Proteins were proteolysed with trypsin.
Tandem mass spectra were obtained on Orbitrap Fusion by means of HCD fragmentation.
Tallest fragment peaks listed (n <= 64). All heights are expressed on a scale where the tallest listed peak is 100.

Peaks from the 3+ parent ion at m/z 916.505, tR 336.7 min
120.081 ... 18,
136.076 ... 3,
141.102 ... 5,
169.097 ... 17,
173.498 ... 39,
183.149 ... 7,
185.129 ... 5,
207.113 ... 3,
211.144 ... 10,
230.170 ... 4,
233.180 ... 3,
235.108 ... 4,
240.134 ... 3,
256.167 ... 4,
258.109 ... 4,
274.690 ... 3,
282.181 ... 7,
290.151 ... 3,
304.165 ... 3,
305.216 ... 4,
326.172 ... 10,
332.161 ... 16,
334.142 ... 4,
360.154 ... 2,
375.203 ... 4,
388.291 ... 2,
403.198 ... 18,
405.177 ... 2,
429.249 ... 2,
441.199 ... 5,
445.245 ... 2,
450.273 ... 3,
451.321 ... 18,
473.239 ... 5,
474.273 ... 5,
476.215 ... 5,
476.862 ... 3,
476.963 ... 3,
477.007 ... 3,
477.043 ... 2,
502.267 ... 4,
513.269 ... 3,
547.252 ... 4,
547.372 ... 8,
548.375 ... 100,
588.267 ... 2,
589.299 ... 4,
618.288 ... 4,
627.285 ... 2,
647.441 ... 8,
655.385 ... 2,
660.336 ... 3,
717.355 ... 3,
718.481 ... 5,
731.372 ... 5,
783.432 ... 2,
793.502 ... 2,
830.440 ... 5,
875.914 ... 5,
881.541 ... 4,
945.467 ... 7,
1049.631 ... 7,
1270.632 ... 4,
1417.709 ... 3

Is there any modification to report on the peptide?
Yes; a TMTpro tag on K24.

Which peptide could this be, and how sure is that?
IAAFADAAVDPIDFPLAPAYAVPK[+304.2071]
Estimated probability: 0.99
Runners-up: -

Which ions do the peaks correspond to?
y2 548.38, immonium F 120.08, internal-APAY 403.20, y1 451.32, internal-AP 169.10, internal-PAY 332.16, internal-DPI 326.17, internal-PI 211.14, y3 647.44, y7 1049.63, internal-PI-CO 183.15, internal-PLA 282.18, b10 945.47, y4 718.48, internal-DPID 441.20, internal-PIDF 473.24, b8 731.37, b2 185.13, b9 830.44, internal-AP-CO 141.10, b5 474.27, y5 881.54, internal-AY 235.11, b13 1270.63, b3 256.17, internal-ADA 258.11, internal-PAYAV 502.27, b6 589.30, internal-FAD 334.14, intact tag 305.22, internal-AAF 290.15, immonium Y 136.08, y2^2 274.69, internal-APA 240.13, b7 660.34, internal-AY-CO 207.11, internal-PLAPA 450.27, b14 1417.71, internal-DFP 360.15, internal-FPLA 429.25, internal-AFAD 405.18

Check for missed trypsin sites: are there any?
No missed cleavages.

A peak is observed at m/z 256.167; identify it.
m/z 256.167 is labelled b3, which refers to the first 3 residues (IAA), charge 1+.